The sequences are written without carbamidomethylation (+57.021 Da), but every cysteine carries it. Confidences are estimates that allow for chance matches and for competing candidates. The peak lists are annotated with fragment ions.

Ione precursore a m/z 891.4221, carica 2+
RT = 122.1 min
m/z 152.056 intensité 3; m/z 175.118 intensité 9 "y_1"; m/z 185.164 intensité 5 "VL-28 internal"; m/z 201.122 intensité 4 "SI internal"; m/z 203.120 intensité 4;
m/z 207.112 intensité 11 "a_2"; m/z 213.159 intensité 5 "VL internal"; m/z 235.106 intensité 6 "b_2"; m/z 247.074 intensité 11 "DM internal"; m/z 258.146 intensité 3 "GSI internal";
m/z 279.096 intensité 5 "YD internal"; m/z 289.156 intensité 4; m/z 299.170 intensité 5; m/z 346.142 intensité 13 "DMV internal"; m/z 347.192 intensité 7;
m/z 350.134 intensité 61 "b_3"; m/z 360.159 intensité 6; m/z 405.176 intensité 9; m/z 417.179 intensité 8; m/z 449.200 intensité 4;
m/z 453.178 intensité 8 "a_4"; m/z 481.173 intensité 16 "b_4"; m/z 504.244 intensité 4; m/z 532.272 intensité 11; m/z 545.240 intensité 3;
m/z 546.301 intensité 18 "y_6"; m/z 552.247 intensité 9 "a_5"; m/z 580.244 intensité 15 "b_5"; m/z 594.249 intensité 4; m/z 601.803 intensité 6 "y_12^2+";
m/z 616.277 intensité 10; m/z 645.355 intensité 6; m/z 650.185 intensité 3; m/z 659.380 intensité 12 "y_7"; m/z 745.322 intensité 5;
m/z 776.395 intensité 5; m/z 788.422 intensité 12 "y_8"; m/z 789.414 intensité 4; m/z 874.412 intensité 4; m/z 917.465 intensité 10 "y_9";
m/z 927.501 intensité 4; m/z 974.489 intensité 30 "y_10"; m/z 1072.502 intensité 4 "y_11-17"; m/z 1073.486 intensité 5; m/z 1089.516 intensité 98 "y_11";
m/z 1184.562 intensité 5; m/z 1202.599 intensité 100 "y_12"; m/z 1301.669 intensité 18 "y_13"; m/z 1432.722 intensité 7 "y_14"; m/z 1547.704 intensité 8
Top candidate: AYDMVLN(deam)GEEIGGGSIR [very strong, 99%]
PTMs: deamidation on N7 | Molecular formula: C75H120N20O28S | Error: -0.3 ppm | Share of listed intensity explained: 79% | Order not shown by the fragments: A1-Y2, G12-I16

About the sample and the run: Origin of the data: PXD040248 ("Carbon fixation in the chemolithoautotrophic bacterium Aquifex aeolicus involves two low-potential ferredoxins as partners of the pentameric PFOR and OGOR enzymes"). In terms of species, the sample is from Aquifex aeolicus. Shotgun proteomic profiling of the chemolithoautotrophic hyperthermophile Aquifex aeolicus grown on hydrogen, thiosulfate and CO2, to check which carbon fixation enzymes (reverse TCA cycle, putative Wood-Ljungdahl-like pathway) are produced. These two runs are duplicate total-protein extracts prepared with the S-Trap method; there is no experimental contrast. Experimental condition: strain: VF5; material: cells; medium: SME mineral medium with thiosulfate under H2/CO2; time: late exponential phase; extract: total protein extract (5% SDS), S-Trap digestion. Protease used: trypsin. These are HCD spectra acquired on Q Exactive.